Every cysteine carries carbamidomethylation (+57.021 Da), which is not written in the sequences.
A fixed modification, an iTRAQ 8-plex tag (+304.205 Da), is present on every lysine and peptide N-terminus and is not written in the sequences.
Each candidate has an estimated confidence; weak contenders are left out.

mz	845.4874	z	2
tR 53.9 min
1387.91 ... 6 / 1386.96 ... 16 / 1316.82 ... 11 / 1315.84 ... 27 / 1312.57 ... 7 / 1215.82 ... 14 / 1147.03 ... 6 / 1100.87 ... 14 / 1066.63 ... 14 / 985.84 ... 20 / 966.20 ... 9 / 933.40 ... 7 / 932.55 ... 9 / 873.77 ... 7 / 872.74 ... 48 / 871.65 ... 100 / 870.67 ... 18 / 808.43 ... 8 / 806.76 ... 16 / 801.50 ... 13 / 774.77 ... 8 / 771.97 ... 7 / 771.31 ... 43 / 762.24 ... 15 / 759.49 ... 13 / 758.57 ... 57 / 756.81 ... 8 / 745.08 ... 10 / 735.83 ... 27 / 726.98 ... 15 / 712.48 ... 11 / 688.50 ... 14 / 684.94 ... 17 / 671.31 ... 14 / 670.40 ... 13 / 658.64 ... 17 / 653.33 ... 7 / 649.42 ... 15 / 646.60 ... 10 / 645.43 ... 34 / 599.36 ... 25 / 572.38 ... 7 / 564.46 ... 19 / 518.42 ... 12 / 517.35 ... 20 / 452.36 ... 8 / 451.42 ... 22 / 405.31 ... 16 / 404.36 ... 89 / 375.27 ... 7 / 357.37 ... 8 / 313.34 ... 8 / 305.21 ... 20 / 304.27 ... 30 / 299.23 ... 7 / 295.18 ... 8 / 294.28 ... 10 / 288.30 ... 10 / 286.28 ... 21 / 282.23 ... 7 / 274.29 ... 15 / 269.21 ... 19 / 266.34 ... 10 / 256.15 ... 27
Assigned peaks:
b5	871.65
b1	404.36
b4	758.57
b5 13C	872.74
b3	645.43
y3	304.27
b9	1315.84
y3-18	286.28
b6	985.84
b2	517.35
b10	1386.96
b1 13C	405.31
b7	1100.87
b4 13C	759.49
y8-18	801.50
b9 13C	1316.82
b3 13C	646.60
y9	932.55
y4-18	357.37
y4	375.27
y6-18	572.38
y9 13C	933.40
b10 13C	1387.91
Proposed peptide: VLQLINDNTATAL (0.99)
Precursor error: -0.8 ppm | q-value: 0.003 | Precursor neutral mass: 1688.960 Da | Peptide ends: one end was not made by the enzyme

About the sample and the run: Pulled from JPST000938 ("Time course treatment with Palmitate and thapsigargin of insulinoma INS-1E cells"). Species sampled: Rattus rattus. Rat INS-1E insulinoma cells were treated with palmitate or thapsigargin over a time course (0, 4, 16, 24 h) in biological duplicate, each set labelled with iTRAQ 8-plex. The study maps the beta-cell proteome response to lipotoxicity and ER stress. Sample details: material: INS-1E insulinoma cells; strain: INS-1E. Enzyme: trypsin. Instrument: LTQ Orbitrap Velos; fragmentation: CID. Fragment tolerance: 0.5 m/z.